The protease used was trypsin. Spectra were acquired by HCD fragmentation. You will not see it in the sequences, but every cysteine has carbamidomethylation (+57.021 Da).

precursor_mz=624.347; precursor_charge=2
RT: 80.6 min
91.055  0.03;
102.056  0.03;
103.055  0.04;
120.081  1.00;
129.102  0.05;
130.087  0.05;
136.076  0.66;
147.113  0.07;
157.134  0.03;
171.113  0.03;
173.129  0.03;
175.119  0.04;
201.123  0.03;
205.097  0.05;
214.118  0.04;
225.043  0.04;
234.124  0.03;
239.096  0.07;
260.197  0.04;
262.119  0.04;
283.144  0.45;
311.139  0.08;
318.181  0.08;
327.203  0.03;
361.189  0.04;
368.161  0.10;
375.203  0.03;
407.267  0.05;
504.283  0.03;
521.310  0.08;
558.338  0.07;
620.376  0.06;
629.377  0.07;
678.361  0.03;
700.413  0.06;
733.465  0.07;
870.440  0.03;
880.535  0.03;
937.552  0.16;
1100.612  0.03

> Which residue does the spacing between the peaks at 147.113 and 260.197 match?
The separation is 113.084, consistent with leucine or isoleucine (L/I) at residue mass 113.084.

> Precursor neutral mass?
1246.679 Da; that is (m/z − 1.00728) times 2.

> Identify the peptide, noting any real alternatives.
FYGFLVNFLK, almost certain

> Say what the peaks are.
147.11 [y1 +K]; 260.20 [y2 +L]; 407.27 [y3 +F]; 521.31 [y4 +N]; 620.38 [y5 +V]; 733.47 [y6 +L]; 880.54 [y7 +F]; 937.55 [y8 +G]; 1100.61 [y9 +Y]; 311.14 [b2 +FY]; 368.16 [b3 +G]; 129.10 [y1-H2O]; 130.09 [y1-NH3]; 504.28 [y4-NH3]; 283.14 [a2]; 205.10 [internal-GF]; 214.12 [internal-VN]; 234.12 [internal-NF-CO]; 262.12 [internal-NF]; 318.18 [internal-GFL]; 327.20 [internal-LVN]; 361.19 [internal-VNF]; 375.20 [internal-NFL]; 120.08 [imm(F)]; 136.08 [imm(Y)]

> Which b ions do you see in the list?
b2 and b3.

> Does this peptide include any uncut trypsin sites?
It has none.